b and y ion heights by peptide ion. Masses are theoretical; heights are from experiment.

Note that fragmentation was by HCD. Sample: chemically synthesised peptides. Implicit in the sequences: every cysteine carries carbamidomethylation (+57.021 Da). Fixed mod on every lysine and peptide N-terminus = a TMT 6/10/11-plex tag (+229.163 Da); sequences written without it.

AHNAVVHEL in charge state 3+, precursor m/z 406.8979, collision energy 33
- 132.10, 100 (y1)
- 219.64, 320 (b2++)
- 261.14, 20 (y2)
- 276.66, 759 (b3++)
- 298.67, 30 (y5++)
- 301.21, 370 (b1)
- 312.18, 999 (b4++)
- 361.71, 519 (b5++)
- 398.20, 290 (y3)
- 411.25, 110 (b6++)
- 438.27, 549 (b2)
- 479.77, 40 (b7++)
- 497.27, 110 (y4)
- 552.31, 70 (b3)
- 596.34, 50 (y5)
- 623.35, 100 (b4)
- 667.38, 30 (y6)
- 722.41, 170 (b5)
- 821.48, 180 (b6)

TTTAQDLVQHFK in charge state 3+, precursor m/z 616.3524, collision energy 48
- 330.71, 90 (y3++)
- 331.22, 230 (b1)
- 376.28, 699 (y1)
- 432.27, 240 (b2)
- 523.34, 879 (y2)
- 533.31, 579 (b3)
- 604.35, 440 (b4)
- 660.40, 200 (y3)
- 732.41, 130 (b5)
- 788.46, 30 (y4)
- 847.44, 999 (b6)
- 887.53, 20 (y5)
- 960.52, 110 (b7)
- 1059.59, 20 (b8)

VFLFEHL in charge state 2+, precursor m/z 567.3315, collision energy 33
- 269.16, 529 (y2)
- 329.24, 100 (b1)
- 398.20, 60 (y3)
- 476.31, 120 (b2)
- 501.78, 589 (b6++)
- 545.27, 20 (y4)
- 589.39, 310 (b3)
- 736.46, 340 (b4)
- 805.42, 20 (y6)
- 865.50, 999 (b5)

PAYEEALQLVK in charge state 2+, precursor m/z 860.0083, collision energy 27
- 376.28, 999 (y1)
- 398.26, 290 (b2)
- 475.34, 350 (y2)
- 561.32, 190 (b3)
- 588.43, 290 (y3)
- 690.37, 250 (b4)
- 716.49, 300 (y4)
- 819.41, 270 (b5)
- 829.57, 170 (y5)
- 890.45, 260 (b6)
- 900.61, 220 (y6)
- 1003.53, 250 (b7)
- 1029.65, 160 (y7)
- 1131.59, 200 (b8)
- 1158.69, 120 (y8)
- 1244.67, 180 (b9)
- 1321.76, 100 (y9)
- 1343.74, 230 (b10)
- 1392.79, 60 (y10)